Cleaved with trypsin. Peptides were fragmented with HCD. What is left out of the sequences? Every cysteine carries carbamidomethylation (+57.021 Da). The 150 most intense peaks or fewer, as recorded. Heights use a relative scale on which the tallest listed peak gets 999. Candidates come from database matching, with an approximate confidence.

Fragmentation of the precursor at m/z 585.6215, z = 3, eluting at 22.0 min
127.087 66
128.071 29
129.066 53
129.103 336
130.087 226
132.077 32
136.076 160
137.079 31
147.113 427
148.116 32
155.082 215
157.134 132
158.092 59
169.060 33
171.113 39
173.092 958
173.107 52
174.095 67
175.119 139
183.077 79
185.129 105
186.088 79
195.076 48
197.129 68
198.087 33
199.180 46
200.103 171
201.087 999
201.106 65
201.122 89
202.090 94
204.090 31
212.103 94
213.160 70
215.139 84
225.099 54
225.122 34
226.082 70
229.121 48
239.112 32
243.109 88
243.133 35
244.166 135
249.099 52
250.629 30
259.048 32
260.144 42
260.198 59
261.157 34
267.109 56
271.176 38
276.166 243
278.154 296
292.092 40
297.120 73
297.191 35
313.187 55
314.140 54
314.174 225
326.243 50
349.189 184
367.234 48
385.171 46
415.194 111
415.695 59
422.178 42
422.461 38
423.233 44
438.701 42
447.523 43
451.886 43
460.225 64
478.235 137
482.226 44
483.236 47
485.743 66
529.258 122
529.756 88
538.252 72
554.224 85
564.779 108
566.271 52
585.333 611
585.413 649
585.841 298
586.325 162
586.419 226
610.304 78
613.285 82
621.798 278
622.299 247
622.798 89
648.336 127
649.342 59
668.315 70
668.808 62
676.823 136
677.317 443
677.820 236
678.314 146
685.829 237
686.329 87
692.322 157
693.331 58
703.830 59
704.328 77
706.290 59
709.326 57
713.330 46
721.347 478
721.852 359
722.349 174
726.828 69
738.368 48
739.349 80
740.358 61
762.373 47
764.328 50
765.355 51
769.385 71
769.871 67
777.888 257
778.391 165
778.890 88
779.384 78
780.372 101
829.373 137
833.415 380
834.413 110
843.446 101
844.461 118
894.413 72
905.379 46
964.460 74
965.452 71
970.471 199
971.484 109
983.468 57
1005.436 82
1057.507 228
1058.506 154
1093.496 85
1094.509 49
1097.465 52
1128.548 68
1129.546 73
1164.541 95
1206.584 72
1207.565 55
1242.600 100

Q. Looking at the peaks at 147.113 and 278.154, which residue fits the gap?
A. The gap equals 131.041 and corresponds to methionine (M), which has a residue mass of 131.040.

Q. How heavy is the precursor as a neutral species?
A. Result 1753.843 Da; calc: (m/z − 1.00728) × 3.

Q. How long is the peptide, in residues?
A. The peptide has 17 residues.

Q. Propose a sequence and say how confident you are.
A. AELAQNASHGQGIEAMK, probability 0.99

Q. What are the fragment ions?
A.
201.087: b2
173.092: a2
721.347: y14²⁺
677.317: y13-NH3²⁺
147.113: y1
833.415: y8
721.852: y14²⁺ M+1
129.103: y1-H2O
278.154: y2
621.798: y12²⁺
777.888: y15²⁺
622.299: y12²⁺ M+1
685.829: y13²⁺
677.820: y13-NH3²⁺ M+1
1057.507: y10
130.087: y1-NH3
314.174: b3
970.471: y9
349.189: y3
722.349: y14²⁺ M+2
200.103: int AQ
778.391: y15²⁺ M+1
1058.506: y10 M+1
478.235: y4
676.823: y13-H2O²⁺
157.134: int LA-CO
648.336: y6
529.258: y10²⁺
834.413: y8 M+1
564.779: y11²⁺
185.129: int LA
1242.600: y12
1164.541: b12
202.090: b2 M+1
622.798: y12²⁺ M+2
529.756: y10²⁺ M+1
778.890: y15²⁺ M+2
243.109: int QN
686.329: y13²⁺ M+1
215.139: int EL-CO
613.285: y12-NH3²⁺
739.349: b15²⁺
183.077: b2-H2O
186.088: int NA
704.328: b14²⁺ M+1
1129.546: y11 M+1
769.385: y15-NH3²⁺
1128.548: y11
174.095: a2 M+1
485.743: y9²⁺
460.225: y4-H2O
703.830: b14²⁺
158.092: int NA-CO
649.342: y6 M+1
313.187: int LAQ
225.099: int SH
260.144: y2-H2O
171.113: int GI
243.133: int EL
225.122: int EL-H2O
148.116: y1 M+1